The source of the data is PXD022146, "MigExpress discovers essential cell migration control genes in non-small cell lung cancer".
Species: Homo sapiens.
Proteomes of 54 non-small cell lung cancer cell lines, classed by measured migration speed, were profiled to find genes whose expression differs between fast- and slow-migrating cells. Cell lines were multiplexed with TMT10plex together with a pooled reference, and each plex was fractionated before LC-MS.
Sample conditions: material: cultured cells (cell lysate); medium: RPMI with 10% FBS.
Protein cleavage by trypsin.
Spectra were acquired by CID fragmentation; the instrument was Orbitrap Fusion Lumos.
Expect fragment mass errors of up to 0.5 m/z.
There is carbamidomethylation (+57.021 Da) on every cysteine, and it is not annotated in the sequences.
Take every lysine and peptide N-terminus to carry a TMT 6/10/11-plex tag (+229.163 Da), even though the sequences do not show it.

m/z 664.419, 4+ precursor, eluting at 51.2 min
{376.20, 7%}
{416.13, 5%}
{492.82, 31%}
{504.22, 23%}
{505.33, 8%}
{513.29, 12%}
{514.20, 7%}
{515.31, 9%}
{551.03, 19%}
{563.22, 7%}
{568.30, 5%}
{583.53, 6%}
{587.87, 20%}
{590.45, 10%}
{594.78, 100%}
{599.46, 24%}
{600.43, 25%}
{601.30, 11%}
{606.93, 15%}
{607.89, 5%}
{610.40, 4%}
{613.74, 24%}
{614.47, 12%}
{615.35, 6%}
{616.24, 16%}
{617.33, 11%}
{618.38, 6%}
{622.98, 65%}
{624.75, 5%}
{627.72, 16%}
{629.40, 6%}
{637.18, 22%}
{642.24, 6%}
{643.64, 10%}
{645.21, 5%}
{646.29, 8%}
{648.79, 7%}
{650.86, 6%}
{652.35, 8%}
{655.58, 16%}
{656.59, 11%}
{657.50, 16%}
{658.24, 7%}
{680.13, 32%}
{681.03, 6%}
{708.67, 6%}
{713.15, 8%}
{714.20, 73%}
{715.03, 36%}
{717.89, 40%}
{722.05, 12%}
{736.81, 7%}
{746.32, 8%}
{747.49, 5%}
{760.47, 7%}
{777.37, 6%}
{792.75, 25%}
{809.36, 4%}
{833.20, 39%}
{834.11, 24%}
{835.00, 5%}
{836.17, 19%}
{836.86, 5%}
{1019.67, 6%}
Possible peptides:
* LCLRPDIDKILLEIGAK [moderate, 75%]
* none of these [very weak, 25%]
Neutral mass: 2653.647 Da
Fragment ions: 376.20 [y1]; 492.82 [b6^2]; 504.22 [y3]; 505.33 [y3 isotope]; 599.46 [y4-H2O or b11^3]; 600.43 [y4-NH3]; 601.30 [y4-NH3 isotope]; 606.93 [b8^2]; 616.24 [b3]; 637.18 [b12^3]; 680.13 [b13^3]; 713.15 [y9-H2O^2]; 717.89 [b14^3]; 722.05 [y9^2]; 746.32 [y5]; 747.49 [y5 isotope]; 833.20 [b10-H2O^2]; 836.17 [y11^2]; 1019.67 [b13^2]